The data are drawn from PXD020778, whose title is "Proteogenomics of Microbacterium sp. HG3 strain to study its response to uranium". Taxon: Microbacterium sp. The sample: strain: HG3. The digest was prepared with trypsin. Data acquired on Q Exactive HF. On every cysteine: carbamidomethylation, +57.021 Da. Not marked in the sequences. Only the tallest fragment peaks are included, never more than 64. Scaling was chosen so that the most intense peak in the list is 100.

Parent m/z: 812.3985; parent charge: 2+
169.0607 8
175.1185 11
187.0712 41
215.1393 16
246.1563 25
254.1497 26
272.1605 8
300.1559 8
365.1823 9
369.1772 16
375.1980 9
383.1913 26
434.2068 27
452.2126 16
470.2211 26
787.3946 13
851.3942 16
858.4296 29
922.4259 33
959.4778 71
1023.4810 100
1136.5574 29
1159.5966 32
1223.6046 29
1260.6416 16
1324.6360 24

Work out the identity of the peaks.
m/z 175.1185: y1 +R
m/z 246.1563: y2 +A
m/z 375.1980: y3 +E
m/z 851.3942: y7
m/z 922.4259: y8 +A
m/z 1023.4810: y9 +T
m/z 1136.5574: y10 +I
m/z 1223.6046: y11 +S
m/z 1324.6360: y12 +T
m/z 187.0712: b2 +EG
m/z 300.1559: b3 +I
m/z 787.3946: y7-CH4SO
m/z 858.4296: y8-CH4SO
m/z 959.4778: y9-CH4SO
m/z 1159.5966: y11-CH4SO
m/z 1260.6416: y12-CH4SO
m/z 169.0607: b2-H2O
m/z 383.1913: b4-H2O
m/z 470.2211: b5-H2O
m/z 272.1605: a3
m/z 215.1393: int. IT

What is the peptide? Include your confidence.
1) EGITSITASM[Oxidation]IEEAR, probability 0.99

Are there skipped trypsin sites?
It has none.

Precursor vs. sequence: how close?
The theoretical m/z is 812.3984, which gives an error of +0.2 ppm.

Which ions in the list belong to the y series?
y1, y2, y3, y7, y8, y9, y10, y11 and y12.